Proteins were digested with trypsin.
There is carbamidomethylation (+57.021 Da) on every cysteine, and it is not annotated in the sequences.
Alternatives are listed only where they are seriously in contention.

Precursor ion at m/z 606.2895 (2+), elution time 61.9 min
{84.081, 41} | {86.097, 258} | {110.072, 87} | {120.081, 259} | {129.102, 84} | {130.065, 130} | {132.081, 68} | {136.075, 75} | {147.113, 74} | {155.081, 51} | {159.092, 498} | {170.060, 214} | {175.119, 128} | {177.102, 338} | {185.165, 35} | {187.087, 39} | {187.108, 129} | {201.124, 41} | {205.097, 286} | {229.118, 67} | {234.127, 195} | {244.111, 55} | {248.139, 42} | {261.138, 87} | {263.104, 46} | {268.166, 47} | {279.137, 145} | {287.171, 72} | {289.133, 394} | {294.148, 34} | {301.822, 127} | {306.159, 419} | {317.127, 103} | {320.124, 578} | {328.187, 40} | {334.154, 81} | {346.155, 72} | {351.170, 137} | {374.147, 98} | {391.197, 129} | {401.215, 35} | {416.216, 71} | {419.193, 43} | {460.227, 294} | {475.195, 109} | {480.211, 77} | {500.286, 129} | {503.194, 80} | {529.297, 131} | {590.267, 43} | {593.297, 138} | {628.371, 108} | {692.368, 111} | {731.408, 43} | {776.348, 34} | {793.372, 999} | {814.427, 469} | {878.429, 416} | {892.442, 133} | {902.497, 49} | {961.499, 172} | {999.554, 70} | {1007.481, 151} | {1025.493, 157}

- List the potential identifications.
  WFGEVLEGM(ox)K (0.99)

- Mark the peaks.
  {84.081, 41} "imm(K-NH3)" | {86.097, 258} "imm(L/I)" | {110.072, 87} "?" | {120.081, 259} "imm(F)" | {129.102, 84} "y1-H2O" | {130.065, 130} "?" | {132.081, 68} "?" | {136.075, 75} "?" | {147.113, 74} "y1" | {155.081, 51} "?" | {159.092, 498} "imm(W)" | {170.060, 214} "?" | {175.119, 128} "?" | {177.102, 338} "?" | {185.165, 35} "?" | {187.087, 39} "?" | {187.108, 129} "?" | {201.124, 41} "?" | {205.097, 286} "?" | {229.118, 67} "?" | {234.127, 195} "?" | {244.111, 55} "?" | {248.139, 42} "?" | {261.138, 87} "?" | {263.104, 46} "?" | {268.166, 47} "?" | {279.137, 145} "?" | {287.171, 72} "y3-CH4SO" | {289.133, 394} "?" | {294.148, 34} "y2" | {301.822, 127} "?" | {306.159, 419} "a2" | {317.127, 103} "?" | {320.124, 578} "?" | {328.187, 40} "?" | {334.154, 81} "b2" | {346.155, 72} "?" | {351.170, 137} "y3" | {374.147, 98} "?" | {391.197, 129} "?" | {401.215, 35} "?" | {416.216, 71} "y4-CH4SO" | {419.193, 43} "?" | {460.227, 294} "?" | {475.195, 109} "?" | {480.211, 77} "y4" | {500.286, 129} "?" | {503.194, 80} "?" | {529.297, 131} "y5-CH4SO" | {590.267, 43} "?" | {593.297, 138} "y5" | {628.371, 108} "?" | {692.368, 111} "y6" | {731.408, 43} "?" | {776.348, 34} "?" | {793.372, 999} "?" | {814.427, 469} "y8-CH4SO" | {878.429, 416} "y8" | {892.442, 133} "?" | {902.497, 49} "?" | {961.499, 172} "y9-CH4SO" | {999.554, 70} "?" | {1007.481, 151} "y9-H2O" | {1025.493, 157} "y9"

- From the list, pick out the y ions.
  y1, y2, y3, y4, y5, y6, y8 and y9.

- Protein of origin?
  Aldolase (SMACR_07611, A0A8S9A0F1), residues 143 to 152.

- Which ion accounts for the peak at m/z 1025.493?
  The signal at m/z 1025.493 is annotated y9: the last 9 residues (FGEVLEGMK), charge 1+.

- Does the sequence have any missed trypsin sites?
  None present.